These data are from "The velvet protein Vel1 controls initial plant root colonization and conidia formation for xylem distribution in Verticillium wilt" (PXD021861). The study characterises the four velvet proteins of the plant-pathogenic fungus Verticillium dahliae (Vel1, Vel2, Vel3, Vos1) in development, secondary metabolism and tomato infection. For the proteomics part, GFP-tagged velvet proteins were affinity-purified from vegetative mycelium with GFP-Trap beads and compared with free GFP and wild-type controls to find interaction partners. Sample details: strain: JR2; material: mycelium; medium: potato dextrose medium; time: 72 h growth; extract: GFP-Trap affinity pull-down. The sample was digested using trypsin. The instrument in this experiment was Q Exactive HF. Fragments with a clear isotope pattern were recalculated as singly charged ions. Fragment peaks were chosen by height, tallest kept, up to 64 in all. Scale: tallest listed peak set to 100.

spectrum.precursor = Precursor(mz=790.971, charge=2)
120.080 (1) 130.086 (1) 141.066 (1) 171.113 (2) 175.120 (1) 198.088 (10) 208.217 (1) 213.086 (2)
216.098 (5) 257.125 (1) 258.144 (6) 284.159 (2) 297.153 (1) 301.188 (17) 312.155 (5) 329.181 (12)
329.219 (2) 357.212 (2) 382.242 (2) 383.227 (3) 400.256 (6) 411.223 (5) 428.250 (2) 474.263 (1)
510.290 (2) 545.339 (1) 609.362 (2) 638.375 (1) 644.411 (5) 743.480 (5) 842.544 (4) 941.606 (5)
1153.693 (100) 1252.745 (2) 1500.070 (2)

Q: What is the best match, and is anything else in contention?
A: ASGLVPDVVVVVATVR (99%)

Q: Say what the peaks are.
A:
- 141.066: b2-H2O
- 171.113: internal-GL
- 175.120: y1
- 198.088: b3-H2O
- 213.086: internal-PD
- 216.098: b3
- 258.144: internal-SGL
- 301.188: a4
- 312.155: internal-VPD
- 329.181: b4
- 357.212: internal-SGLV
- 400.256: a5
- 411.223: internal-VPDV
- 428.250: b5
- 510.290: internal-PDVVV
- 545.339: y5
- 609.362: internal-PDVVVV
- 644.411: y6
- 743.480: y7
- 842.544: y8
- 941.606: y9
- 1153.693: y11

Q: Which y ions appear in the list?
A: y1, y5, y6, y7, y8, y9 and y11.

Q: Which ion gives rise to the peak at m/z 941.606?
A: You are looking at y9 at m/z 941.606, which corresponds to the last 9 residues (VVVVVATVR), charge 1+.

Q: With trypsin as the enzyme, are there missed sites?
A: The peptide contains none.

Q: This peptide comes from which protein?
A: C-1-tetrahydrofolate synthase, cytoplasmic (VDGE_01520, A0A444RVC0), residues 777 to 792; it is shared, with other genes numbering 1.